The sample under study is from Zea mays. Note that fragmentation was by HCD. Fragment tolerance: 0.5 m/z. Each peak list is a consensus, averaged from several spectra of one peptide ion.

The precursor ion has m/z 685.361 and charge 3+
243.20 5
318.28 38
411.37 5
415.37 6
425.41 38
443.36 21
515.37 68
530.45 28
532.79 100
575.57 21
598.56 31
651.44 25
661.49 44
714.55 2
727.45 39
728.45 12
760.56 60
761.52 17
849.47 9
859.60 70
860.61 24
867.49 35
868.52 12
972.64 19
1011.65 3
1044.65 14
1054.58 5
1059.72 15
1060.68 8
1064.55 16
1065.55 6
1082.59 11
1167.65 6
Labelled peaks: 318.28 [y3 +GNK], 530.45 [y5 +LV], 661.49 [y6 +M], 760.56 [y7 +V], 859.60 [y8 +V], 972.64 [y9 +I], 1059.72 [y10 +S], 651.44 [b5], 867.49 [b7 +TD], 1082.59 [b9 +QS], 598.56 [b10²⁺ +I], 849.47 [b7-H2O], 1064.55 [b9-H2O], 532.79 [b9-H2O²⁺], 1054.58 [a9], 1167.65 [a10], 761.52 [y7+i], 860.61 [y8+i], 868.52 [b7+i], 1060.68 [y10+i]
ID: ELRDHTDQSIVVMLVGNK
Confidence: 99%
Mods: none
Elemental formula: C87H148N26O29S
Calculated mass: 2053.0626 Da
Share of listed intensity explained: 71%